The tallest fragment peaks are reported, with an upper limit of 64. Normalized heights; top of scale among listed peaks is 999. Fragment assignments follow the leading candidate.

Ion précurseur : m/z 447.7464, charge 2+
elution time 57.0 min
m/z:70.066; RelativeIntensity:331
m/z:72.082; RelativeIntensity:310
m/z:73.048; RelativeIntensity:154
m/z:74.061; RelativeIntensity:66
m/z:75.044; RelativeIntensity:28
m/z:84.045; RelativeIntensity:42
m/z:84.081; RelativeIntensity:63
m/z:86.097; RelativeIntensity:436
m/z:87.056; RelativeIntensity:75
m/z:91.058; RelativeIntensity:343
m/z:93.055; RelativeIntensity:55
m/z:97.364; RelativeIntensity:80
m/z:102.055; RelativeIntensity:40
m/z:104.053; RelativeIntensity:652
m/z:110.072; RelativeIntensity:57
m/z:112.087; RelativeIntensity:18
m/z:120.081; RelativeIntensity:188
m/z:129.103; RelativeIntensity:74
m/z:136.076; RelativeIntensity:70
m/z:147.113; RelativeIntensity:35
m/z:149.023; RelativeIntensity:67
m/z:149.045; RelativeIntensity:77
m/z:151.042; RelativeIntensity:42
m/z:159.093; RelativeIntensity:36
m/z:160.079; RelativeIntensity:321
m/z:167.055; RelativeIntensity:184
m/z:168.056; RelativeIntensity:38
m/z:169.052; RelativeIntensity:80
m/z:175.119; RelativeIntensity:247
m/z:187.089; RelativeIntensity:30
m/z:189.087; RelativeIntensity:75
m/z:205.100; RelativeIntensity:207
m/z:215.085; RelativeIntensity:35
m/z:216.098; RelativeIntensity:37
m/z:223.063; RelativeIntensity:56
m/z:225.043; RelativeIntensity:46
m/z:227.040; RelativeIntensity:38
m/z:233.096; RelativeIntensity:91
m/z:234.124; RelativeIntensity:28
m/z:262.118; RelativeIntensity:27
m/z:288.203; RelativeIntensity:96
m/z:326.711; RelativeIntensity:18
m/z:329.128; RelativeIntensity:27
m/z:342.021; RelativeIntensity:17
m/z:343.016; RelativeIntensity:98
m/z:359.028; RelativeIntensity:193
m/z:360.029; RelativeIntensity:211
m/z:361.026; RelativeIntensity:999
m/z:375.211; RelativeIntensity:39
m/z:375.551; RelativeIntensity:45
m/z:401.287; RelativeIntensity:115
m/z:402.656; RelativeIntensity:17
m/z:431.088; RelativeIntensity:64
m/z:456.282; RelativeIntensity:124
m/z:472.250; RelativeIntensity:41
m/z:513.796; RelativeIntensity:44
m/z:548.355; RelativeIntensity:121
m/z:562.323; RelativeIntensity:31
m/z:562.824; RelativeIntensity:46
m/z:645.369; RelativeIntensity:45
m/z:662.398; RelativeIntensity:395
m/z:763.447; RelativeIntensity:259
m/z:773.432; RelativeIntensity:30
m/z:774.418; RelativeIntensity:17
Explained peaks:
175.12  y1
288.20  y2
401.29  y3
548.36  y4
662.40  y5
763.45  y6
233.10  b2
645.37  y5-NH3
215.09  b2-H2O
329.13  b3-H2O
205.10  a2
74.06  imm(T)
86.10  imm(L/I)
87.06  imm(N)
104.05  imm(M)
112.09  imm(R-NH3)
120.08  imm(F)
Suggested sequence: MTNFLLR 99%
PTMs: none | Formula: C40H67N11O10S | Calculated monoisotopic mass: 893.4793 Da | Precursor error: -1.2 ppm | Source protein: TRAP transporter small permease protein (Pden_0190, A1AYG2) | Taxon: Paracoccus denitrificans | Order not shown by the fragments: none

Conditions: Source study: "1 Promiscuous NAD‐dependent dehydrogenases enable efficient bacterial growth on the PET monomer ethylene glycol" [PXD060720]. Sampled organism(s): Paracoccus denitrificans SD1. Sample details: material: cells. Protease: trypsin. MS2 spectra: HCD, acquired on Orbitrap Exploris 480.